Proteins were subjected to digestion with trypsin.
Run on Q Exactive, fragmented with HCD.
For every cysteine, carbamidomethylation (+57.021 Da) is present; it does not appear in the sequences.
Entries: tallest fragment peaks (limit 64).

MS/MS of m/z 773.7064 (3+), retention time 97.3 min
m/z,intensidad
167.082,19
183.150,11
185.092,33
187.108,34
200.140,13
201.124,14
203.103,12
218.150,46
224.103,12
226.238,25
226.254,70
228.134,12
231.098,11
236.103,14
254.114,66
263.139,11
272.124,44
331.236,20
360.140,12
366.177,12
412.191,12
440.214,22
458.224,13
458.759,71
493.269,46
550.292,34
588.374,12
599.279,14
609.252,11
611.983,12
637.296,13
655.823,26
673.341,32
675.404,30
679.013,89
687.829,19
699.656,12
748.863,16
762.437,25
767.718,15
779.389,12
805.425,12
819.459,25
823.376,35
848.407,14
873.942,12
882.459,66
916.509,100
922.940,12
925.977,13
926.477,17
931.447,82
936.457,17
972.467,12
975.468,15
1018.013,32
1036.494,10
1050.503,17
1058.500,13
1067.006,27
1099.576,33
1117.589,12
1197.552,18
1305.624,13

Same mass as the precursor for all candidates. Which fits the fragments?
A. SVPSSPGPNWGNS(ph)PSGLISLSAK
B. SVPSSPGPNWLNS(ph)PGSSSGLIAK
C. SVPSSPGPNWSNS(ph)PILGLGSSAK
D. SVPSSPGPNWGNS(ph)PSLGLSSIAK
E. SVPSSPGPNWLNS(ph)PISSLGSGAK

SVPSSPGPNWLNS(ph)PGSSSGLIAK, listed as B. The b and y ions that match come to 7 for A, 16 for B, 7 for C, 9 for D and 12 for E.

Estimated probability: 0.99
Labelled peaks: 218.150: y2; 331.236: y3; 588.374: y6; 675.404: y7; 762.437: y8; 819.459: y9; 916.509: y10; 458.759: y10 2+; 1197.552: y12; 599.279: y12 2+; 655.823: y13 2+; 748.863: y14 2+; 931.447: y18 2+; 1067.006: y21 2+; 187.108: b2; 458.224: b5; 200.140: y2-H2O; 201.124: y2-NH3; 493.269: y11-H3PO4 2+; 1099.576: y12-H3PO4; 550.292: y12-H3PO4 2+; 805.425: y16-H3PO4 2+; 882.459: y18-H3PO4 2+; 922.940: y18-NH3 2+; 925.977: y19-H3PO4 2+; 1018.013: y21-H3PO4 2+; 1058.500: y21-NH3 2+; 440.214: b5-H2O; 1305.624: b13-H3PO4; 167.082: internal-PS-H2O; 185.092: internal-PS; 228.134: internal-LN; 254.114: internal-PSS-H2O; 272.124: internal-PSS; 366.177: internal-PGPN; 926.477: y19-H3PO4 2+ isotope